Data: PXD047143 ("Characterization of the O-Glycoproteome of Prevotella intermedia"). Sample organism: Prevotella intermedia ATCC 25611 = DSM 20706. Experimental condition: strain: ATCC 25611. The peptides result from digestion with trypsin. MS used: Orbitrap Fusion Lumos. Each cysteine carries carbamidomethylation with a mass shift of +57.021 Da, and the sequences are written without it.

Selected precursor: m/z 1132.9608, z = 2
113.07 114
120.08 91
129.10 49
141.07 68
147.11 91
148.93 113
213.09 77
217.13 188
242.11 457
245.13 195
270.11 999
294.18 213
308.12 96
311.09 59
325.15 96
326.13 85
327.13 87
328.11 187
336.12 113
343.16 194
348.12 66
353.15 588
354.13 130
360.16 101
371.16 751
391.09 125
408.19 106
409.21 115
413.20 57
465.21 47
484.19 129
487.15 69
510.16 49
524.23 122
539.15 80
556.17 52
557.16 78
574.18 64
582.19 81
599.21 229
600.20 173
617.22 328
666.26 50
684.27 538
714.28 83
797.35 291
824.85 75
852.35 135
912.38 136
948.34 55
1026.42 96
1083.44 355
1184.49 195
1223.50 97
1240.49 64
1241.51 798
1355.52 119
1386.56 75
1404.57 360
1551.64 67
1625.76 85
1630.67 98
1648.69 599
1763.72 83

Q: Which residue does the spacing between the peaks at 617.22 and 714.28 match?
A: The spacing comes out at 97.06. That corresponds to proline (P), residue mass 97.05.

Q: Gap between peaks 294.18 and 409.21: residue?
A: Delta = 115.03; match: aspartate (D) (residue mass 115.03).

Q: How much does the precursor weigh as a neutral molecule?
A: The expression (m/z − 1.00728) × 2 evaluates to 2263.907 Da.

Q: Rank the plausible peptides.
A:
- [+26.0157]-NETMDPFYGTGNDICDDFK, very likely

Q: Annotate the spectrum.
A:
mz,ion
113.07,a1
120.08,imm(F)
129.10,y1-H2O
141.07,b1
147.11,y1
213.09,DP internal
217.13,PF-CO internal
242.11,a2
245.13,PF internal
270.11,b2
294.18,y2
343.16,a3
348.12,TMD internal
353.15,b3-H2O
354.13,b3-NH3
360.16,DPF internal
371.16,b3
391.09,CDD internal
408.19,PFY internal
409.21,y3
465.21,PFYG internal
484.19,b4-H2O
524.23,y4
599.21,b5-H2O
600.20,b5-NH3
617.22,b5
666.26,y5-H2O
684.27,y5
714.28,b6
797.35,y6
824.85,y14++
912.38,y7
1026.42,y8
1083.44,y9
1184.49,y10
1223.50,y11-H2O
1241.51,y11
1386.56,y12-H2O
1404.57,y12
1551.64,y13
1630.67,y14-H2O
1648.69,y14
1763.72,y15